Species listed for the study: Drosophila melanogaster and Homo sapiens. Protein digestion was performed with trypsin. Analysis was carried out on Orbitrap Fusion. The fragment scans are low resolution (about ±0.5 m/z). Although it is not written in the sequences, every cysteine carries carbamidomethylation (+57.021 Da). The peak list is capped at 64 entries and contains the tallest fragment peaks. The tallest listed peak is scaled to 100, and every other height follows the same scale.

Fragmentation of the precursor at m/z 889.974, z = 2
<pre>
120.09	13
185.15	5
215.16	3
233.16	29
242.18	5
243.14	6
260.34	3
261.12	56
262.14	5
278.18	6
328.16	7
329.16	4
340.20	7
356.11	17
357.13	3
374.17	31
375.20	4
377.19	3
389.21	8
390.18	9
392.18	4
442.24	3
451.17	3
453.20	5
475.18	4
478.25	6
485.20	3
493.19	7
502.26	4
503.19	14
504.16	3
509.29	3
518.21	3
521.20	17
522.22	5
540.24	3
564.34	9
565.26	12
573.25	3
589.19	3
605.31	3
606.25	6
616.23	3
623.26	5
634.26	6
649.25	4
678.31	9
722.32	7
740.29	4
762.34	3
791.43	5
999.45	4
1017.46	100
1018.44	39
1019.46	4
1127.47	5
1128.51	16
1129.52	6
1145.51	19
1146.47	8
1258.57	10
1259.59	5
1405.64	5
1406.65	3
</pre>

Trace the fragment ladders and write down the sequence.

With m/z 889.974 and charge 2+, the precursor has a neutral mass of 1777.933 Da.

y fragments, read from the C-terminus, starting with one water and one proton (19.018):
y2 278.18: +259.16 = a gap that may be C(+57.02) + V, or K/Q + M (this step gives no order)
y3 377.19: +99.01 = V
y4 478.25: +101.06 = T
y5 565.26: +87.01 = S
y6 678.31: +113.05 = L/I
y7 791.43: +113.12 = L/I
y9 1017.46: +226.03 = a gap that may be E + P, or L/I + L/I (this step gives no order)
y10 1145.51: +128.05 = K/Q
y11 1258.57: +113.06 = L/I
y12 1405.64: +147.07 = F
Step from the final y ion to the whole peptide (MH+): 373.30 = a stretch of undetermined residues

Starting from a proton (1.007), the b series reads from the N-terminus:
b2 261.12: +260.11 = a gap that may be E + M, or F + L/I, or L/I + M(+15.99), or P + Y (this step gives no order)
b3 374.17: +113.05 = L/I
b4 521.20: +147.03 = F
b5 634.26: +113.06 = L/I
b6 762.34: +128.08 = K/Q

From these steps alone: [260.11]LFL(K/Q)[226.03]LLSTV[259.16]. Mass does not tell L from I, so L stands for either.

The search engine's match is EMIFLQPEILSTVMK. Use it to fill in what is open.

EM weighs 260.083, for the gap of 260.11.
PE weighs 226.095, for the gap of 226.03.
MK weighs 259.135, for the gap of 259.16.
Its calculated mass is 1777.936 Da, and the precursor gives 1777.933.

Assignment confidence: high, 99%
Fragment annotation: y9 1017.46, b2 261.12, y9 M+1 1018.44, b3 374.17, a2 233.16, y10 1145.51, b3-H2O 356.11, b4 521.20, y10-NH3 1128.51, b4-H2O 503.19, Imm-F 120.09, y5 565.26, y11 1258.57, y6 678.31, y10-H2O(2+) 564.34, y10 M+1 1146.47, a4 493.19, y10-NH3 M+1 1129.52, b5 634.26, a5 606.25, y4 478.25, y2 278.18, b2-H2O 243.14, b4 M+1 522.22, y7 791.43, y10-H2O 1127.47, y12 1405.64, y11 M+1 1259.59, b3 M+1 375.20, y9-H2O 999.45, b6 762.34, y9(2+) 509.29, y10(2+) 573.25, y12 M+1 1406.65, b5-H2O 616.23, y3 377.19